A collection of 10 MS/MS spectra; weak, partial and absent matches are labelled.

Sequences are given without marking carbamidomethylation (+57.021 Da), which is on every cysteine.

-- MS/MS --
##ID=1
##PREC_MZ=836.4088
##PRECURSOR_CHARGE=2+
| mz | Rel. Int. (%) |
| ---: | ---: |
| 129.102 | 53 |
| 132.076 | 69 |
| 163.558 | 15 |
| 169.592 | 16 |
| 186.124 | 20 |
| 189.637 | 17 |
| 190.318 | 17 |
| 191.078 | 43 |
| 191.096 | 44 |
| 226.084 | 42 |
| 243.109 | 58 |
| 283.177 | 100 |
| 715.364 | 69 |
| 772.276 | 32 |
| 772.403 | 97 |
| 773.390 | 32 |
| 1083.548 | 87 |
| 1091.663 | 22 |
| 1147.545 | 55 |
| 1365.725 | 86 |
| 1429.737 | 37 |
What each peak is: y1-H2O at 129.102; b2-NH3 at 226.084; b2 at 243.109; int PGK at 283.177; y13++ at 715.364; y10-CH4SO at 1083.548; y10 at 1147.545; y13 at 1429.737
Interpretation: NQPGKPNAINETNM(+15.99)K
ID confidence: about even, 60%

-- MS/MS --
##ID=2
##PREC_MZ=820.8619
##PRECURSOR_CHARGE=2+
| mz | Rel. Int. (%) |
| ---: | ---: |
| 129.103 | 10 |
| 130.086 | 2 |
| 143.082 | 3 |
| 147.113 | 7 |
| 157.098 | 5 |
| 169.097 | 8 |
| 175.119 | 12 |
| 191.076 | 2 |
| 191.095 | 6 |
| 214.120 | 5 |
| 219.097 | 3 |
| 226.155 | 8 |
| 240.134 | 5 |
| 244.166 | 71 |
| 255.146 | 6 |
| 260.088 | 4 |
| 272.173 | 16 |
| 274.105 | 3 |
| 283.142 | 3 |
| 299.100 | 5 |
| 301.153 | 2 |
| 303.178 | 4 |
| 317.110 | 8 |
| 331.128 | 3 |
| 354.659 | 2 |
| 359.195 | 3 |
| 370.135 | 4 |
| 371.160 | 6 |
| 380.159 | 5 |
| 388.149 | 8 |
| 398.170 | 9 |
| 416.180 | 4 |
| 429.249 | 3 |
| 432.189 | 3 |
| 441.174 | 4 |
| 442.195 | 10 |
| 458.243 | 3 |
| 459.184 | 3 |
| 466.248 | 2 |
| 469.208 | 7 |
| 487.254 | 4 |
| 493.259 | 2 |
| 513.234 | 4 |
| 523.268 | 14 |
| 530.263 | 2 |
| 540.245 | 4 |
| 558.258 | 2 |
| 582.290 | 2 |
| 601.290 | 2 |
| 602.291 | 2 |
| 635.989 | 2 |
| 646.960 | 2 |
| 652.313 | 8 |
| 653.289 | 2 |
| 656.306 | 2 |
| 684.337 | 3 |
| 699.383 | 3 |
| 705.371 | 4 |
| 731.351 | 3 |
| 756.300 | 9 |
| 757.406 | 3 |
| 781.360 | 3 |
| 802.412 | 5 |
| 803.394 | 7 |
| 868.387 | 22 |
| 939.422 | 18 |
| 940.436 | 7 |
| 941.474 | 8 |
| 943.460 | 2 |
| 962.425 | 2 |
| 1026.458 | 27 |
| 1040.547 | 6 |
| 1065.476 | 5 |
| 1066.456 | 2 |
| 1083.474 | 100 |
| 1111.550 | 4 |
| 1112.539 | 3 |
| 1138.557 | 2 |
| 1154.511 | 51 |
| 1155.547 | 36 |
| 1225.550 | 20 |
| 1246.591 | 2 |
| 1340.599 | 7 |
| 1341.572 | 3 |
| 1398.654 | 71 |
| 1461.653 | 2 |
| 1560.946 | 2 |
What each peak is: a2 at 129.103; int AA at 143.082; b2 at 157.098; y1 at 175.119; b3 at 214.120; int GSD at 260.088; int SDA at 274.105; b4-H2O at 283.142; b4 at 301.153; y2 at 303.178; int GGSD at 317.110; int GSDA at 331.128; b5-H2O at 398.170; b5 at 416.180; y3 at 466.248; b6-H2O at 469.208; y4 at 523.268; a7 at 530.263; b7-H2O at 540.245; b7 at 558.258; y5 at 652.313; y6 at 781.360; y7 at 868.387; y8 at 939.422; y9 at 1026.458; y10-H2O at 1065.476; y10-NH3 at 1066.456; y10 at 1083.474; y11 at 1154.511; y12 at 1225.550; y13 at 1340.599
Interpretation: VGGSDAAGSASEEGYQR
ID confidence: almost certain, 99%

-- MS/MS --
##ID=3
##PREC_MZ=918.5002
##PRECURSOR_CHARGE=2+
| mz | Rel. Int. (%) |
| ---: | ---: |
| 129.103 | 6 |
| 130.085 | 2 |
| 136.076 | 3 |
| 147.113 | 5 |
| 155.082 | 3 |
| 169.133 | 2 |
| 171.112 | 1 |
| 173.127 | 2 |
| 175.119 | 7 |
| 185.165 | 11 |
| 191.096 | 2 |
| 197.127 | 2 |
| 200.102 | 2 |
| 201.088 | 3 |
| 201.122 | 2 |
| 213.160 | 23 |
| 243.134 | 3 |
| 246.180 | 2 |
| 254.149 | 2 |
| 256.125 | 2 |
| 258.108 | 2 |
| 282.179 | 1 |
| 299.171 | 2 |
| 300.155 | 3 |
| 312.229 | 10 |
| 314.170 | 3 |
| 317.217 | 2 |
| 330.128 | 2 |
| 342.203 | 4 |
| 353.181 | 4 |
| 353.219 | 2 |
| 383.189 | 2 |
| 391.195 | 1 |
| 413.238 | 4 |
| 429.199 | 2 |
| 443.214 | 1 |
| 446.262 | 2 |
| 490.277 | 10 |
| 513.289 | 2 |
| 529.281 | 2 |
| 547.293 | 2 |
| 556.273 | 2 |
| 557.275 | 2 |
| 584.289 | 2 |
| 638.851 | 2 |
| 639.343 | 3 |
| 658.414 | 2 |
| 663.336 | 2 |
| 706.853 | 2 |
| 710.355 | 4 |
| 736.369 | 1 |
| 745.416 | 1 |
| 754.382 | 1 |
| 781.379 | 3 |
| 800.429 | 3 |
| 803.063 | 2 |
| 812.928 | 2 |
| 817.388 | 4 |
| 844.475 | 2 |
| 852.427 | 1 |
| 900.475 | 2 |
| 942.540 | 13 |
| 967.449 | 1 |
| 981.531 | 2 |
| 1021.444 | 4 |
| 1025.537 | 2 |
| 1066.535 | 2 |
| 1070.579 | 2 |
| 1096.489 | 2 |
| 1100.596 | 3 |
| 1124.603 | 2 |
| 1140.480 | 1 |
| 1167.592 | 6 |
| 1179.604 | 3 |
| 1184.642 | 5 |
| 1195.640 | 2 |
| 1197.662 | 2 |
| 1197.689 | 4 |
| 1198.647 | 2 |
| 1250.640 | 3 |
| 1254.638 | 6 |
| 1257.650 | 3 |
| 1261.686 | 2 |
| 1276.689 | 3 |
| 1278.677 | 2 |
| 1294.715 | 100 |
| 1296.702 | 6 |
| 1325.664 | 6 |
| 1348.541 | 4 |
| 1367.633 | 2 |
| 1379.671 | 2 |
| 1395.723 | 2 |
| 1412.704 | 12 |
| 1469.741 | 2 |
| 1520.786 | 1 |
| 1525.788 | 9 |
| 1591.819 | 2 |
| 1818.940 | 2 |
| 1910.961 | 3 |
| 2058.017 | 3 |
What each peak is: int PG at 155.082; int AV at 171.112; y1 at 175.119; a2 at 185.165; int EA at 201.088; b2 at 213.160; int LE at 243.134; int LEA at 314.170; int EAE at 330.128; b3 at 342.203; int PPGT at 353.181; b4 at 413.238; int LEAE at 443.214; y11-H2O++ at 513.289; y14-H2O++ at 638.851; y10 at 942.540; y13 at 1197.662; y14 at 1294.715
Interpretation: VLEAEPPGTPGAVLTTAGR
ID confidence: highly likely, 90%

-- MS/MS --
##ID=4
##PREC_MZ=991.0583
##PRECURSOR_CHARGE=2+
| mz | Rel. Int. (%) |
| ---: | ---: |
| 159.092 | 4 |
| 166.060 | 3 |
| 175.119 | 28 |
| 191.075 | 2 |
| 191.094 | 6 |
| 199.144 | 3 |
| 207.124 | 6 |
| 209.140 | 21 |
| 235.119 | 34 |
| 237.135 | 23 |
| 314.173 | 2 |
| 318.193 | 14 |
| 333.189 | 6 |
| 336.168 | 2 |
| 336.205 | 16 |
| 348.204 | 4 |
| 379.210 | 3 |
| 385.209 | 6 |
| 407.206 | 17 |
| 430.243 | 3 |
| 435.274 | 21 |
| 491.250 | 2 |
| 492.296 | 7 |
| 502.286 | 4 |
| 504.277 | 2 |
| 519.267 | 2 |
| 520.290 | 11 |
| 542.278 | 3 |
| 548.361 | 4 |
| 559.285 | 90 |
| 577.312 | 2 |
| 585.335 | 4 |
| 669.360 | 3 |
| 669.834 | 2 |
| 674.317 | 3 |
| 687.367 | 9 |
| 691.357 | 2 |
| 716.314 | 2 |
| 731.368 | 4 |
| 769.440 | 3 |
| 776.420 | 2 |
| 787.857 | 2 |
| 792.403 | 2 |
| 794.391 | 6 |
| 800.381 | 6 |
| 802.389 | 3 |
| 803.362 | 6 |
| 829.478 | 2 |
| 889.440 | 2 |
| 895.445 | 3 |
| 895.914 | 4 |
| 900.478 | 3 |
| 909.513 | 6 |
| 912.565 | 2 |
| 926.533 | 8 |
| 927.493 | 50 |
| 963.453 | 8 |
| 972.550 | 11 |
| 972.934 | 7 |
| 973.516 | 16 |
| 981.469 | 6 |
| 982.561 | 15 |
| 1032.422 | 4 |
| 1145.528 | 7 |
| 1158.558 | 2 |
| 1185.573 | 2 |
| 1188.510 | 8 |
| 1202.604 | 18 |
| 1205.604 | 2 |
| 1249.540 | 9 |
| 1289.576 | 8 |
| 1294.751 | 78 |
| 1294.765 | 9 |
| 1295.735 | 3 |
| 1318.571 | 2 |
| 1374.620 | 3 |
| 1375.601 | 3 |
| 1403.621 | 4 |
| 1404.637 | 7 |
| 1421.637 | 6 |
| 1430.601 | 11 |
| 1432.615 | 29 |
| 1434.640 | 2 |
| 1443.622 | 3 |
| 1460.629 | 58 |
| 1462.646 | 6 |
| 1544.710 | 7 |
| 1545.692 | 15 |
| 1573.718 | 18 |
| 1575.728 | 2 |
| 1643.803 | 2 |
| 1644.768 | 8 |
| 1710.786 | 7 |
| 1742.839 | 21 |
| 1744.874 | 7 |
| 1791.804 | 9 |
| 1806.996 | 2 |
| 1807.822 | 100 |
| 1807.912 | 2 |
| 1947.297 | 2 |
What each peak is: y1 at 175.119; b6-H2O at 669.360; b6 at 687.367; y13++ at 769.440; y11 at 1294.751; b16 at 1806.996
Interpretation: SKVEKDPERPEIVVTVR
ID confidence: highly likely, 90%

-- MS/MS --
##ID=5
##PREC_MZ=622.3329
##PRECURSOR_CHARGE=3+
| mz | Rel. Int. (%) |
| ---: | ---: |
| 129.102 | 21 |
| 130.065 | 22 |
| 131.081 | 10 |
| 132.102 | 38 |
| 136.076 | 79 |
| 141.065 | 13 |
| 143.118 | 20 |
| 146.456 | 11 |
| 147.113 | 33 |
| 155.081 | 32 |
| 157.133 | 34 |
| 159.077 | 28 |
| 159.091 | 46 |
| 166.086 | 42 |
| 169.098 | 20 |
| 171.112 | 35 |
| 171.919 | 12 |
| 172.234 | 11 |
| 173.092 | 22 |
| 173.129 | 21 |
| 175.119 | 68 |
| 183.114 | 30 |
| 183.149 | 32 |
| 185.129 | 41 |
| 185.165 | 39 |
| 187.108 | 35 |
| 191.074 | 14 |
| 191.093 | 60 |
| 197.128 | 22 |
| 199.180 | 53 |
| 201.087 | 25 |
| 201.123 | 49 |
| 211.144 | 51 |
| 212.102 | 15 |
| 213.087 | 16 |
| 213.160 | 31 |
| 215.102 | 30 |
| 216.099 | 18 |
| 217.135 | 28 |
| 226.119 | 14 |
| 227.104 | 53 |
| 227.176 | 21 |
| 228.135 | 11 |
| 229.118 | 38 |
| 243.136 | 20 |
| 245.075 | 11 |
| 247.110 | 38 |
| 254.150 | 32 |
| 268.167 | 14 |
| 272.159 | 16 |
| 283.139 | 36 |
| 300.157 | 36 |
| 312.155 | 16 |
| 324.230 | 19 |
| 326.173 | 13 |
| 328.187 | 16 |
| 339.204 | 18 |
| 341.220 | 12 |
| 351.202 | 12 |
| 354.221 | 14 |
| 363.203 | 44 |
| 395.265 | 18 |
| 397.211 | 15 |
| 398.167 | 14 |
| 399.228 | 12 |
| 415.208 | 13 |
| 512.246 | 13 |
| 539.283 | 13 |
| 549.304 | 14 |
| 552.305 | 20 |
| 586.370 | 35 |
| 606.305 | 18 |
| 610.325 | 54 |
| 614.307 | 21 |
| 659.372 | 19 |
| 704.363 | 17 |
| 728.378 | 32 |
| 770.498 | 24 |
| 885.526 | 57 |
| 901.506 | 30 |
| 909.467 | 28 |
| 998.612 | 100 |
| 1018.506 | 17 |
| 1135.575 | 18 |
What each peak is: y1 at 132.102; a2 at 185.165; b2 at 213.160; y2-H2O at 227.176; b3 at 328.187; b5 at 539.283; b6 at 610.325; b9 at 909.467; b11 at 1135.575
Interpretation: VLDPNALADPEVALDSLL
ID confidence: highly likely, 90%

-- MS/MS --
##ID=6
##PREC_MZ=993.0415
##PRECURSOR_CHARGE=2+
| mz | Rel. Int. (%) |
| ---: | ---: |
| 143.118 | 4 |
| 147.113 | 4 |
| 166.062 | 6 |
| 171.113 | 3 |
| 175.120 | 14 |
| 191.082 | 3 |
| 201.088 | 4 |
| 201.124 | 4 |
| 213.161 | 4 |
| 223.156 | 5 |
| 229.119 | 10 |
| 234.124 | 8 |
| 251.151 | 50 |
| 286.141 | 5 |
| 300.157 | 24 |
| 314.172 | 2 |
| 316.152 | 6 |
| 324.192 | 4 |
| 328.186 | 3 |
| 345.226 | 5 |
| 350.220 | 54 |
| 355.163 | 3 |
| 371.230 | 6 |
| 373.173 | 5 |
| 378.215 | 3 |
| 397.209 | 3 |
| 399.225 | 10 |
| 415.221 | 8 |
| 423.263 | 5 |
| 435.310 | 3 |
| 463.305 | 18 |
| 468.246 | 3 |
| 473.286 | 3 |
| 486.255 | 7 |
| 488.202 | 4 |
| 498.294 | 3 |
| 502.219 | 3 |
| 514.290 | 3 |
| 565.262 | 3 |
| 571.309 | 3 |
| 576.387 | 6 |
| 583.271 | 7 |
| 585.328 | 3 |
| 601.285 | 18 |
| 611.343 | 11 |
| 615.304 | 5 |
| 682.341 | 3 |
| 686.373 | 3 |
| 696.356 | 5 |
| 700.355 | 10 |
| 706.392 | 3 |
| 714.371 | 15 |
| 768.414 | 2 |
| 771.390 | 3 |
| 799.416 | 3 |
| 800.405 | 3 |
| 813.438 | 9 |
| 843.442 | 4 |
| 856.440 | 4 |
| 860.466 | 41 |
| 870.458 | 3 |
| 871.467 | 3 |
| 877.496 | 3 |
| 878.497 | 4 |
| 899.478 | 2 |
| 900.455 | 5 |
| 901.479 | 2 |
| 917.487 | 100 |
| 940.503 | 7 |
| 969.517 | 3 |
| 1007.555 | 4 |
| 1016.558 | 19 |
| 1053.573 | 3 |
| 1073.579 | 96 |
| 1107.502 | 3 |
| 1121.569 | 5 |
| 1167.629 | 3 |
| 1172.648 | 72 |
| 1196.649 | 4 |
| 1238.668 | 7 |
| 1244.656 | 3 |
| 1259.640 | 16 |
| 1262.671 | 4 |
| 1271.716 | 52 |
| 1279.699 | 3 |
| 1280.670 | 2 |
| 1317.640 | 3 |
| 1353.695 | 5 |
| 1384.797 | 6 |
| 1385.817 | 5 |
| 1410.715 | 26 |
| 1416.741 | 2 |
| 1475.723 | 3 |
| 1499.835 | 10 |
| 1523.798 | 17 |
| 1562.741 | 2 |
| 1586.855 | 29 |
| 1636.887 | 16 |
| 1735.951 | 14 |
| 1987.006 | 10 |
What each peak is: int AV-CO at 143.118; int AV at 171.113; y1 at 175.120; a2 at 201.124; int IV at 213.161; b2 at 229.119; int DAV at 286.141; b3 at 300.157; int SDI at 316.152; int DIV at 328.186; y3 at 345.226; a4 at 371.230; int DAVS at 373.173; b4 at 399.225; int VSDI at 415.221; b5-H2O at 468.246; b5 at 486.255; b6-H2O at 583.271; b6 at 601.285; a7 at 686.373; b7-H2O at 696.356; y6 at 706.392; b7 at 714.371; b8 at 813.438; y8-NH3 at 843.442; y8 at 860.466; y9-H2O at 899.478; y9-NH3 at 900.455; y9 at 917.487; y10 at 1016.558; y11 at 1073.579; y12 at 1172.648; y13 at 1271.716; b14 at 1279.699; y14 at 1384.797; y15 at 1499.835; y16 at 1586.855
Interpretation: LDAVSDIVVGVGPGPYTGLR
ID confidence: almost certain, 99%

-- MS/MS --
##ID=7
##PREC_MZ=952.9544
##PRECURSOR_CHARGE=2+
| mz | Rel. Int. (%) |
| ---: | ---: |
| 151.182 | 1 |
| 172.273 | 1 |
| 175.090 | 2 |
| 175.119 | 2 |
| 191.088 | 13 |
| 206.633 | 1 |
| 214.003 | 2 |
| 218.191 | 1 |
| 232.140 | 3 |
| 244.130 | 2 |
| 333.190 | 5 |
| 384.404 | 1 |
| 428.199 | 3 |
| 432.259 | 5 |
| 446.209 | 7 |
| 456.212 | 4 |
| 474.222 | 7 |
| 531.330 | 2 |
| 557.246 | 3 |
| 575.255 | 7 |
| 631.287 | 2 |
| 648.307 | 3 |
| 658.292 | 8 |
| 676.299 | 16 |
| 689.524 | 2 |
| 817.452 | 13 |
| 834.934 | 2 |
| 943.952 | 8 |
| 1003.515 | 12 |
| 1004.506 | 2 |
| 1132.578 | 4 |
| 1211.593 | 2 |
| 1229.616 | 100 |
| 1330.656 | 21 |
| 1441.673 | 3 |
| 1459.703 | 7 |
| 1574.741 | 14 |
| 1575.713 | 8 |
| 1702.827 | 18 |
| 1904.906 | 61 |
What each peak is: a2 at 175.090; y1 at 175.119; y2 at 232.140; int KD at 244.130; y3 at 333.190; b4-H2O at 428.199; y4 at 432.259; b4 at 446.209; int KDET at 474.222; y5 at 531.330; b5-H2O at 557.246; b5 at 575.255; a6 at 648.307; b6-H2O at 658.292; b6 at 676.299; y9 at 817.452; parent-H2O++ at 943.952; y11 at 1003.515; y12 at 1132.578; y13-H2O at 1211.593; y13 at 1229.616; y14 at 1330.656; y15-H2O at 1441.673; y15 at 1459.703; y16 at 1574.741; y17 at 1702.827; parent at 1904.906
Interpretation: AMKDETPEGEGTGAVVTGR
ID confidence: almost certain, 99%

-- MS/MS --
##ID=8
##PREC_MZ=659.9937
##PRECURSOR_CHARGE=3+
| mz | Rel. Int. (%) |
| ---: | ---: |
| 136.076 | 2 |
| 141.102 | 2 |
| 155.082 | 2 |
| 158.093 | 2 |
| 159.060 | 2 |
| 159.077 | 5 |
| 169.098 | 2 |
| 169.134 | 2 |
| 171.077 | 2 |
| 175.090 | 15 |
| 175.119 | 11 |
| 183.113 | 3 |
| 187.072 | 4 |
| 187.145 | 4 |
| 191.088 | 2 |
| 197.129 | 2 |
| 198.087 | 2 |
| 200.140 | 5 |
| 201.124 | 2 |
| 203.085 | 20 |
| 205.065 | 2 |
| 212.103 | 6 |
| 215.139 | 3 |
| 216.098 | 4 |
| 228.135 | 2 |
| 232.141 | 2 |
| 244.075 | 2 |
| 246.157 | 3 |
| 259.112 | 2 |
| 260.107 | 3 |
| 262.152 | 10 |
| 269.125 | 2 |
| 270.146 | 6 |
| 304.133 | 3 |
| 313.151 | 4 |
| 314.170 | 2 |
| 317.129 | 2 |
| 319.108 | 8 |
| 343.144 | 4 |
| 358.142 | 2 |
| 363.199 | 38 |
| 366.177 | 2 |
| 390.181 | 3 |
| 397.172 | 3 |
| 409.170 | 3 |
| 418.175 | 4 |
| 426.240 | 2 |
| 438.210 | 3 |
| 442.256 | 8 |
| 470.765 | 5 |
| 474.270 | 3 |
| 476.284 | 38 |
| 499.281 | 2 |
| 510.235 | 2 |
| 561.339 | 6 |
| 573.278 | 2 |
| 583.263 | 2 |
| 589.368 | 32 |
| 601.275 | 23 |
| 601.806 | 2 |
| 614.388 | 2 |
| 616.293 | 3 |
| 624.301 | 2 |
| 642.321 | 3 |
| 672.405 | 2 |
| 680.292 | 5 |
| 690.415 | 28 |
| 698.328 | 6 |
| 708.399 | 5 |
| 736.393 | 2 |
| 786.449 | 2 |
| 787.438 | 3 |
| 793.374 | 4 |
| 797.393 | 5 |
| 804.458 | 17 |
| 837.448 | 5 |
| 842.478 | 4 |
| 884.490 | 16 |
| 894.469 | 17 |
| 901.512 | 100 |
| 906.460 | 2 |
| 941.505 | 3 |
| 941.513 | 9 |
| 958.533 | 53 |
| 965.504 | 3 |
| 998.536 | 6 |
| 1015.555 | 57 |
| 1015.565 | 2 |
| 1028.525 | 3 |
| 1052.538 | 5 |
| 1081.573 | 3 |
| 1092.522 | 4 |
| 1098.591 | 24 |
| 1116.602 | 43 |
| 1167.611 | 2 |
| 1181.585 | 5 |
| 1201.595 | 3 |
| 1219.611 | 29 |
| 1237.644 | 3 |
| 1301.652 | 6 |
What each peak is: imm Y at 136.076; y1-NH3 at 158.093; y1 at 175.119; y2 at 246.157; b5 at 438.210; y5 at 561.339; a6 at 573.278; b6-H2O at 583.263; b6 at 601.275; b7 at 698.328; b8 at 797.393; y7 at 837.448; y8 at 894.469; y9 at 965.504; y10 at 1052.538; y11 at 1181.585
Interpretation: THGAAYPVESAGFETTLAR
ID confidence: highly likely, 90%

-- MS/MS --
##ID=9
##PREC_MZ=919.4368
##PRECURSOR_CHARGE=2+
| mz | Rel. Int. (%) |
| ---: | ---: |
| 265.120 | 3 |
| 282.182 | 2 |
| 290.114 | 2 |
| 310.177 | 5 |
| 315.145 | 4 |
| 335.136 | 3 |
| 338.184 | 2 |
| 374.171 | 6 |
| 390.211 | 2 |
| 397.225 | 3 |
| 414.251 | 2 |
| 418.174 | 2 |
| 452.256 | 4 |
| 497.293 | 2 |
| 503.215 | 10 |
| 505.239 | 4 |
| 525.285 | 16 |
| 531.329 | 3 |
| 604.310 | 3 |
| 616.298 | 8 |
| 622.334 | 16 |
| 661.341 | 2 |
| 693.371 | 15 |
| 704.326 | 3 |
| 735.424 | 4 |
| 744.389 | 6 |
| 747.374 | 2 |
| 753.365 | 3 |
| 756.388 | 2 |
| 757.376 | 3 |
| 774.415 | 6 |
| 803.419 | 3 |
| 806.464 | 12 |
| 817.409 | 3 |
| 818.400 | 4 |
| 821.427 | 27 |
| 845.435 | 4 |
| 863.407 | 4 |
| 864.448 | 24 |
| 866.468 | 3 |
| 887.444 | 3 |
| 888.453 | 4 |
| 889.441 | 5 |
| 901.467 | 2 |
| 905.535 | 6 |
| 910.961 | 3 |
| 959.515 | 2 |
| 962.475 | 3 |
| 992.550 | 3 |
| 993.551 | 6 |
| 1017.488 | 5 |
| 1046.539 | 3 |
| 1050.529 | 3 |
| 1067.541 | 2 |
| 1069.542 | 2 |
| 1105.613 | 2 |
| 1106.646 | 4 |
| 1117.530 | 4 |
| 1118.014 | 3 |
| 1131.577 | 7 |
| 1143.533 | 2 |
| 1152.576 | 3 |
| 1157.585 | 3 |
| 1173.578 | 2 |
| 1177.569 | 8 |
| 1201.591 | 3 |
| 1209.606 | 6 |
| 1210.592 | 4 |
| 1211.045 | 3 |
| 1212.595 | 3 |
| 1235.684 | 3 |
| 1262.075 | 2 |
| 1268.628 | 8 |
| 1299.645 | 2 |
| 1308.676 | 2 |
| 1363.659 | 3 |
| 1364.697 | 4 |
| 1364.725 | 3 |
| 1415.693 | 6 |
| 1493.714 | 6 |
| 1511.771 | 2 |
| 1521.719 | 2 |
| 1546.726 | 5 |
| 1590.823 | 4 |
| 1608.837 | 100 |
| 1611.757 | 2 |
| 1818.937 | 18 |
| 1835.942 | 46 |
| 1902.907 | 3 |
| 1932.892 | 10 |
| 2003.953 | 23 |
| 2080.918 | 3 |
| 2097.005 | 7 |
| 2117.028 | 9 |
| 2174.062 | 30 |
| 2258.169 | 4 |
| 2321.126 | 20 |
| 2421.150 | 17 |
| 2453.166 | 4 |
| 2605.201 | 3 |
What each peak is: y6 at 661.341; y7 at 774.415; y15-H2O++ at 817.409; y9 at 959.515; y10 at 1046.539; y11 at 1209.606; y12 at 1308.676
Interpretation: DADDLVYSNALVACVGR
ID confidence: more likely than not, 75%
Alternatives: MALGTWQSVCVVDTNR via the M+1 peak [less likely, 10%]
Another sequence also explains some of the peaks.

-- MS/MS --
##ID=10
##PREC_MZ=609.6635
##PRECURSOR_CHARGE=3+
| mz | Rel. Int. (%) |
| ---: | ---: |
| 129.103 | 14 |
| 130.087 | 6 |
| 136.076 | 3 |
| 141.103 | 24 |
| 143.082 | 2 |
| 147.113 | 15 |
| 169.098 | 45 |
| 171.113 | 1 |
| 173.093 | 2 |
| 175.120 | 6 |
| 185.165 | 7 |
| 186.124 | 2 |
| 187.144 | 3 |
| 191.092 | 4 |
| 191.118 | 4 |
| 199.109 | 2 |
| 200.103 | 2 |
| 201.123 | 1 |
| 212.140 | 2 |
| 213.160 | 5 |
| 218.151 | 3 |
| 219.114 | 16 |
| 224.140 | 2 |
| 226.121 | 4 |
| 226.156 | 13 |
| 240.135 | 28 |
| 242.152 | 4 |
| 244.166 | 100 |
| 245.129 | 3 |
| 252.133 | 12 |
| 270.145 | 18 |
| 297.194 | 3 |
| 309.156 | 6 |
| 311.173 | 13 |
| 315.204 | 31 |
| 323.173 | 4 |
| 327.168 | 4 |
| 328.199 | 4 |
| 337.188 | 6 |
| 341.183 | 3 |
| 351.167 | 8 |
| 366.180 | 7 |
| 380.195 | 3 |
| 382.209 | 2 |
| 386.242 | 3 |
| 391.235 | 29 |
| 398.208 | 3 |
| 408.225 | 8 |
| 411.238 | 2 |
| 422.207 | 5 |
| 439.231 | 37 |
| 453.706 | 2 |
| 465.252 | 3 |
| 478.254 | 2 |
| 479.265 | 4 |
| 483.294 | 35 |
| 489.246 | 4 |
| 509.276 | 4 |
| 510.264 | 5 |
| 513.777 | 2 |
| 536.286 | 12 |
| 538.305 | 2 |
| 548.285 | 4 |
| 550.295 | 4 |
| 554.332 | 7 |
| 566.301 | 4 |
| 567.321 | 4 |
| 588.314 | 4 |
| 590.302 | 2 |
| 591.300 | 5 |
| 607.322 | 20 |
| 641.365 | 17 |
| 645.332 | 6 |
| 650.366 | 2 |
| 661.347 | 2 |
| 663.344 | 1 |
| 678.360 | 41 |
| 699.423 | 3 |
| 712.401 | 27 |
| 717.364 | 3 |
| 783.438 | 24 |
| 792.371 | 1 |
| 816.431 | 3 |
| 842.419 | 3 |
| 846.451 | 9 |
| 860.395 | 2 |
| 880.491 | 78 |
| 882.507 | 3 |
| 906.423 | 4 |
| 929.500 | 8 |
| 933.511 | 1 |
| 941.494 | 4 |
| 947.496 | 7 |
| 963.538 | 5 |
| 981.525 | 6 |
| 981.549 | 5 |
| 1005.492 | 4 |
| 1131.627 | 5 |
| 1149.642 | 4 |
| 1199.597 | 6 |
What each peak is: y1-H2O at 129.103; y1-NH3 at 130.087; a2 at 141.103; int AA at 143.082; y1 at 147.113; b2 at 169.098; int TP-CO at 171.113; int AT at 173.093; int TP at 199.109; int AQ at 200.103; y2-NH3 at 201.123; a3 at 212.140; y2 at 218.151; int QP at 226.121; b3 at 240.135; y5++ at 242.152; int PAT-H2O at 252.133; int PAT at 270.145; y3-H2O at 297.194; b4 at 311.173; y3 at 315.204; int PAAS at 327.168; int PAAP at 337.188; int APAT at 341.183; y4 at 386.242; int PAASA at 398.208; int PAAPA at 408.225; a5 at 411.238; b5-NH3 at 422.207; b5 at 439.231; y5 at 483.294; int PAAPAT at 509.276; b6 at 536.286; y6 at 554.332; b7 at 607.322; y7 at 641.365; a8 at 650.366; b8 at 678.360; y8 at 712.401; y9 at 783.438; b10 at 846.451; y10 at 880.491; b11 at 947.496; y11-H2O at 963.538; y13-H2O at 1131.627
Interpretation: PAAAQPAAPATPAASAPAPAK
ID confidence: highly likely, 90%

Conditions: Source organism: Streptomyces rimosus subsp. rimosus. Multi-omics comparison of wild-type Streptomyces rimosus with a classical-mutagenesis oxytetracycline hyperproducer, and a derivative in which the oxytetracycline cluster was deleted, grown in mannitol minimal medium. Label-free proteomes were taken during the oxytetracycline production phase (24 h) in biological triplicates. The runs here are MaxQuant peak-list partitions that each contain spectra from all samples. Proteolytic enzyme: trypsin. Data acquired on Q Exactive HF. Fragment peaks have been charge-reduced to 1+ wherever their charge could be determined.